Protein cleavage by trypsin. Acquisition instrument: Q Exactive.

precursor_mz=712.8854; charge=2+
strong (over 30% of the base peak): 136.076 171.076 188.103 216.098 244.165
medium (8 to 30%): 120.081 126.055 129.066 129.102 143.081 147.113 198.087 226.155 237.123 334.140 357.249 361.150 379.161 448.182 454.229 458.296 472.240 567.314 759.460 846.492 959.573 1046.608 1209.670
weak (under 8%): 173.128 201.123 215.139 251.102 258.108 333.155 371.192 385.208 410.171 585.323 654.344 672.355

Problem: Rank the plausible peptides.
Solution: NTYSLSSTLTLPK, high

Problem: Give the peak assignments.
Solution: {"147.113": "y1", "244.165": "y2", "357.249": "y3", "458.296": "y4", "759.460": "y7", "846.492": "y8", "959.573": "y9", "1046.608": "y10", "1209.670": "y11", "216.098": "b2", "379.161": "b3", "129.102": "y1-H2O", "226.155": "y2-H2O", "198.087": "b2-H2O", "361.150": "b3-H2O", "448.182": "b4-H2O", "188.103": "a2", "173.128": "internal-SL-CO", "201.123": "internal-SL", "215.139": "internal-TL", "251.102": "internal-YS", "136.076": "imm(Y)"}